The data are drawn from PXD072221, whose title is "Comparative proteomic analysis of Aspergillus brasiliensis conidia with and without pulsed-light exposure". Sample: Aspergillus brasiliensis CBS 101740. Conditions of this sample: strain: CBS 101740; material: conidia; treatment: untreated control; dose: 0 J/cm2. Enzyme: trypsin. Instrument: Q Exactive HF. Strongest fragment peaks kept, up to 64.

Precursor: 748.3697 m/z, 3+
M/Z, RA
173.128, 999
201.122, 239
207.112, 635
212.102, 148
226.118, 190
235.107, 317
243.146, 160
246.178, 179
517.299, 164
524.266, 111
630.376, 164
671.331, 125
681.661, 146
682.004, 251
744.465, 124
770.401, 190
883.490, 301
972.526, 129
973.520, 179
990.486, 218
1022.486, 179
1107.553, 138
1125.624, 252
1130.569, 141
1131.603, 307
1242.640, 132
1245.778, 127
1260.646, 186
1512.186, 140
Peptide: TVPNM[+15.9949]ESEDVNKLVFDYVK (probable, 90%)
Modifications: oxidation on M5
Chemical formula: C99H155N23O34S
Theoretical neutral mass: 2242.0828 Da
Share of listed intensity explained: 39%
Bonds covered: 7 of 18
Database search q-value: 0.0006
From protein: Peptidase M20 dimerisation domain-containing protein (ASPBRDRAFT_37634, A0A1L9V3I0)
Organism: Aspergillus brasiliensis
Precursor neutral mass: 2242.087 Da
Order not shown by the fragments: T1-V2, P3-V10, N11-K12, D16-Y17, V18-K19
Ions assigned: y2 at 246.178, y4 at 524.266, y5 at 671.331, y6 at 770.401, y7 at 883.490, y9 at 1125.624, y17(3+) at 681.661, b2 at 201.122, a2 at 173.128